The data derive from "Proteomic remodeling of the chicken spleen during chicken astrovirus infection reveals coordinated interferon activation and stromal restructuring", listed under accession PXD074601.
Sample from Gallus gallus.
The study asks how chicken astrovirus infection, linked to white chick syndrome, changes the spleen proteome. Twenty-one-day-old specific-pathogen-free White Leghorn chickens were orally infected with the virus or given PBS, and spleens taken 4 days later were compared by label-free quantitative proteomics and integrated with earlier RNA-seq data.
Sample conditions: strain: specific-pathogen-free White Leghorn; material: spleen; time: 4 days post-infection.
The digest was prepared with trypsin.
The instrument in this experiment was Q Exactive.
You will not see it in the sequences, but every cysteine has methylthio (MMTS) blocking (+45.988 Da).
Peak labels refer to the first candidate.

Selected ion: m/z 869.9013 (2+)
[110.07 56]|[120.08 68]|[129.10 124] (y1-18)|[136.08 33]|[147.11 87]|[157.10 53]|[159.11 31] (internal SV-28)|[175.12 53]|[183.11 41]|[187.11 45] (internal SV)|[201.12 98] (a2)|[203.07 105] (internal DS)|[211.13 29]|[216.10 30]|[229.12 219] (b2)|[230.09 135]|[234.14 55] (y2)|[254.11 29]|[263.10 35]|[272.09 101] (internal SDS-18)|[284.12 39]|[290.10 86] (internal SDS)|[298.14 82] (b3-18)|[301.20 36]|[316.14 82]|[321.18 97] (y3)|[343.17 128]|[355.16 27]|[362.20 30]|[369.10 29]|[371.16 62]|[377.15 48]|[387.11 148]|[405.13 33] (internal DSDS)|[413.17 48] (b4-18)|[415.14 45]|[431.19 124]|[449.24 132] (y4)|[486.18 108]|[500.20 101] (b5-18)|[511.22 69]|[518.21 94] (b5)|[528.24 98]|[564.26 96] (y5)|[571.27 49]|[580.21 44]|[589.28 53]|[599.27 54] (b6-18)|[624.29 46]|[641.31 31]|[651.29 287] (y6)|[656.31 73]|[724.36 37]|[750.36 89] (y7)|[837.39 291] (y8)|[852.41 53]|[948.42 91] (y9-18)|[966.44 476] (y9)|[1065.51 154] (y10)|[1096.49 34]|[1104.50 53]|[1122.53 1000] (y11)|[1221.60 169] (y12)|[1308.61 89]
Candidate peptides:
* LDSDSVGVESVSDQSSK (prob. 0.99)
PTMs: none | Theoretical neutral mass: 1737.7905 Da | Precursor mass error: -1.4 ppm | Matched intensity: 65% | Cleavages seen: 12 of 16 | Neutral mass: 1737.788 Da